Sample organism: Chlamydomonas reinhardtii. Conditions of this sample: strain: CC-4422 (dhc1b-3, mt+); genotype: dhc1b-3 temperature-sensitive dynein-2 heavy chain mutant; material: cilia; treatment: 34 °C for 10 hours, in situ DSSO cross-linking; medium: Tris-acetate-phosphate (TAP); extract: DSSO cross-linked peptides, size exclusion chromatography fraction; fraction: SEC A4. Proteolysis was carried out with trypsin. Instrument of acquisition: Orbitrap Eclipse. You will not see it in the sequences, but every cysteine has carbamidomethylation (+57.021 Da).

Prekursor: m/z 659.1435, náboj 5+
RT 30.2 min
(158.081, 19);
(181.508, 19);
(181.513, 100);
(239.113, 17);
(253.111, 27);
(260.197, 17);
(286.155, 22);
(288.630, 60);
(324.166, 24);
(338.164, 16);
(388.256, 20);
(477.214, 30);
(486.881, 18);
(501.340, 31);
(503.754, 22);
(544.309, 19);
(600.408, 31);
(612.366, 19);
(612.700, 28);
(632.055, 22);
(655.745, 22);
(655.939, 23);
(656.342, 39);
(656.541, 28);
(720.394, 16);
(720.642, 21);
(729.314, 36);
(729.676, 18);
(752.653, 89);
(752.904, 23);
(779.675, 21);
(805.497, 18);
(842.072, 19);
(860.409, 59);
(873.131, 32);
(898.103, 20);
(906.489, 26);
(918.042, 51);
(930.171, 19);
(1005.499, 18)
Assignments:
* 239.11 = b2
* 253.11 = b4(2+)
* 260.20 = y2
* 288.63 = b5(2+)
* 338.16 = b6(2+)
* 388.26 = y3
* 501.34 = y4
* 600.41 = y5
* 612.37 = y16(3+)
* 612.70 = y16(3+) iso1
* 655.75 = prec-17(5+)
* 655.94 = prec-17(5+) iso1
* 729.31 = b12(2+)
* 860.41 = b22(3+)
* 873.13 = y22(3+)
* 898.10 = b23(3+)
* 918.04 = y16(2+)
Proposed sequence: HTHEAVMEEHQQPEMLRVPLEGLVLQIK [very likely]
PTMs: none
Calculated mass: 3290.6904 Da
Bond coverage: 10 of 27
Protein match: RNA helicase (CHLRE_03g171650v5, A0A2K3DX35)
Species: Chlamydomonas reinhardtii
Neutral mass: 3290.681 Da
Residues whose order the peaks leave open: H1-T2, H3-E4, M7-Q12, P13-G22, I27-K28